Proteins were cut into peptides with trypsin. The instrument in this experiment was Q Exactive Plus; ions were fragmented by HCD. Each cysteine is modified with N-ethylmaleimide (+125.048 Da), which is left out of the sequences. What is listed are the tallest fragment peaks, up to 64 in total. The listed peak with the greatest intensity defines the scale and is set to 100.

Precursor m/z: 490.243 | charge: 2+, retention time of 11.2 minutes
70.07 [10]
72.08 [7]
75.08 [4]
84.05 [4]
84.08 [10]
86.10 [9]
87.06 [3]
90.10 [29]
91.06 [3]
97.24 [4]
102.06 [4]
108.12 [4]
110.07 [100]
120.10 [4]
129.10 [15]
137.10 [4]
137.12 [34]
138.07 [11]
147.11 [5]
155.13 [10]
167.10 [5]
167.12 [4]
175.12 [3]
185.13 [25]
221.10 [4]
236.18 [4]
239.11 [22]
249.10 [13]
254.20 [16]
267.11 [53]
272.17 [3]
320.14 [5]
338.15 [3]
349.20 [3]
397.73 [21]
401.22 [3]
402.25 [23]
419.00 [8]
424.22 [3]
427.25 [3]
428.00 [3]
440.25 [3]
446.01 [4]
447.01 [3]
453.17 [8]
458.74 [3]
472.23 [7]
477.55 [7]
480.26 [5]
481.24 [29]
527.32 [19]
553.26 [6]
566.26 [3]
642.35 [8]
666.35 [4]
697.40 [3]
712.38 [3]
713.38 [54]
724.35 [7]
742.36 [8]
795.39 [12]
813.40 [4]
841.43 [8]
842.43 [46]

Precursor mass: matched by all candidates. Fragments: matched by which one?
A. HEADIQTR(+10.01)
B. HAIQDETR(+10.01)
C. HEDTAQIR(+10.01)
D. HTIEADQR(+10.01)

It is A, HEADIQTR(+10.01).

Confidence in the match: 0.90
Marked peaks: 185.13 y1, 527.32 y4, 642.35 y5, 713.38 y6, 842.43 y7, 267.11 b2, 338.15 b3, 453.17 b4, 566.26 b5, 167.12 y1-H2O, 249.10 b2-H2O, 320.14 b3-H2O, 239.11 a2, 481.24 p-H2O 2+, 84.05 imm(E-H2O), 86.10 imm(L/I), 102.06 imm(E), 110.07 imm(H)